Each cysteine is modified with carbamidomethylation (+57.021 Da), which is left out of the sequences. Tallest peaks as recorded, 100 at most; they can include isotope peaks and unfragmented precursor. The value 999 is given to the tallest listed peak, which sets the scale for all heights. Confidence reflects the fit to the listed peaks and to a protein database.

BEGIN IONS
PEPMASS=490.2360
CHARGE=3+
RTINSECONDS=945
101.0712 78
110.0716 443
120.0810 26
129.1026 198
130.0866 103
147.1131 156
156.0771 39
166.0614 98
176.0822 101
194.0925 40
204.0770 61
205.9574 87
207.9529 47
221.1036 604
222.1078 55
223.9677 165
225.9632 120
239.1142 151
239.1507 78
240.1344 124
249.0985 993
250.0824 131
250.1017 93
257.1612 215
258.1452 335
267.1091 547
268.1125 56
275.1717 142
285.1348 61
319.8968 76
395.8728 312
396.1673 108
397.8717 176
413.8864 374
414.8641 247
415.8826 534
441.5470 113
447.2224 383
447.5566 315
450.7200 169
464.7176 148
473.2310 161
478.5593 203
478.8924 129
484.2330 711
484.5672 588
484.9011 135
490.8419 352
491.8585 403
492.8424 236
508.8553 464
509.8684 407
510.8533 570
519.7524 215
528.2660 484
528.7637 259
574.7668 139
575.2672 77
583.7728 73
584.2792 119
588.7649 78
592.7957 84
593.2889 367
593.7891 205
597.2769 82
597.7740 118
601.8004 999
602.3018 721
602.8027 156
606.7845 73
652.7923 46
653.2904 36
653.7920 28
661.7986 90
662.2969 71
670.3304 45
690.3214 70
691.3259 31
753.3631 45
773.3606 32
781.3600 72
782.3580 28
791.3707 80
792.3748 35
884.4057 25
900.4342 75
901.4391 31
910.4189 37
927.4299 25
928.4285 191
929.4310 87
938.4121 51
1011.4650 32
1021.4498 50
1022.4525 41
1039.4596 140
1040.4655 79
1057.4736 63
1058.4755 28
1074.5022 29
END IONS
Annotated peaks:
- y1 +K, 147.11
- y2 +Q, 275.17
- y9^2, 528.27
- y10^2 +F, 601.80
- y11^2 +H, 670.33
- y11^3, 447.22
- b2 +EH, 267.11
- b9, 1057.47
- b10^2 +H, 597.77
- b11^2 +Q, 661.80
- y1-H2O, 129.10
- y1-NH3, 130.09
- y2-H2O, 257.16
- y2-NH3, 258.15
- y9-NH3^2, 519.75
- y10-H2O^2, 592.80
- y10-NH3^2, 593.29
- b2-H2O, 249.10
- b3-H2O, 396.17
- b8-H2O, 938.41
- b9-H2O, 1039.46
- b10-H2O^2, 588.76
- b11-H2O^2, 652.79
- a2, 239.11
- parent-H2O^3, 484.23
- internal HF, 285.13
- Imm-Q, 101.07
- Imm-H, 110.07
- Imm-F, 120.08
- b2-H2O+i, 250.10
- b2+i, 268.11
- y11^3+i, 447.56
- parent-H2O^3+i, 484.57
- parent-H2O^3+2i, 484.90
- y9^2+i, 528.76
- y10-NH3^2+i, 593.79
- y10^2+i, 602.30
- y10^2+2i, 602.80
- b11-H2O^2+i, 653.29
- b11-H2O^2+2i, 653.79
- b11^2+i, 662.30
- b9-H2O+i, 1040.47
- b9+i, 1058.48
Assignment: EHFGAREETHQK [0.99]
Elemental formula: C62H93N21O21
Theoretical neutral mass: 1467.6855 Da
Share of listed intensity explained: 55%
Backbone bonds with an ion: 6 of 11
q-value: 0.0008
Species: Homo sapiens
Order not fixed by the main ion series: G4-T9

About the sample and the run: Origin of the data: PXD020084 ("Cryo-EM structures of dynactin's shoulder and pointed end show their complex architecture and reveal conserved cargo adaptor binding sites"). Source organism: Homo sapiens. Structural study of the dynactin complex combining cryo-EM with crosslinking mass spectrometry to build models of the shoulder and pointed end. Purified dynactin was crosslinked with BS3, digested, and crosslinked peptides were enriched by strong cation exchange and size exclusion chromatography fractionation before LC-MS/MS; crosslinks support subunit assignment. Sample conditions: run type: fraction series; material: purified dynactin complex from brain; treatment: BS3 crosslinking; dose: 1.5 mM BS3; time: 2 hours crosslinking at 4 °C; extract: strong cation exchange crosslink enrichment; fraction: SCX fractions 24-27. Peptides were generated by digestion with trypsin. Instrument of acquisition: Orbitrap Fusion Lumos.